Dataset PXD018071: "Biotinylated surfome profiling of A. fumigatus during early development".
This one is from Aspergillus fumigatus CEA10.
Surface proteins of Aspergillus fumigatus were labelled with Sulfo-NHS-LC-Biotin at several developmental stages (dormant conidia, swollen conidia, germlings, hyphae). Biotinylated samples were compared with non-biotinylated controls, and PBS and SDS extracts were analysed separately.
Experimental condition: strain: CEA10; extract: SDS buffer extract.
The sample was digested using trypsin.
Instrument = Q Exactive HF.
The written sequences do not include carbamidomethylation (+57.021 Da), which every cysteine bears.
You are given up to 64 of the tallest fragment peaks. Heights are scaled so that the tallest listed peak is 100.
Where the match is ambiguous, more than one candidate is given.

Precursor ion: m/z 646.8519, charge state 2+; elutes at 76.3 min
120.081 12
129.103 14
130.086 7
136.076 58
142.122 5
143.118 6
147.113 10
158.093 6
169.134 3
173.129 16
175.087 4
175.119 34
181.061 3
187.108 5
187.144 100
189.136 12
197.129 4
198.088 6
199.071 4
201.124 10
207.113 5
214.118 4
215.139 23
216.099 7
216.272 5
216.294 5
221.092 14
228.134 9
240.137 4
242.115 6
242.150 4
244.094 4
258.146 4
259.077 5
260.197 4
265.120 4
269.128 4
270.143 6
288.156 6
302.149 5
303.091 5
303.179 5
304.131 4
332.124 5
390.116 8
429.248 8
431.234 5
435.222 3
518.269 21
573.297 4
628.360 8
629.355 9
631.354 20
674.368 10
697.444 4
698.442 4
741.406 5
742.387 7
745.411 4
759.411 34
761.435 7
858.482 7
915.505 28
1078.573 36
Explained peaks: 175.119: y1 +R, 303.179: y2 +Q, 431.234: y3 +Q, 518.269: y4 +S, 631.354: y5 +L, 759.411: y6 +Q, 858.482: y7 +V, 915.505: y8 +G, 1078.573: y9 +Y, 215.139: b2 +TI, 435.222: b4 +YG, 158.093: y1-NH3, 741.406: y6-H2O, 742.387: y6-NH3, 197.129: b2-H2O, 187.144: a2, 173.129: int. LS-CO, 198.088: int. SQ-H2O, 201.124: int. LS, 216.099: int. SQ, 221.092: int. YG, 228.134: int. VQ, 242.150: int. QL, 136.076: immonium Y
ID: TIYGVQLSQQR
Est. probability: 0.99
Chemical formula: C56H93N17O18
Monoisotopic mass: 1291.6884 Da
Intensity explained: 66%
Bond coverage: 9 of 10
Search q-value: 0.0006
Protein match: Bifunctional phosphoribosylaminoimidazolecarboxamide formyltransferase/IMP cyclohydrolase (ADE17, A0A8H4IA11)
Residues: 379-389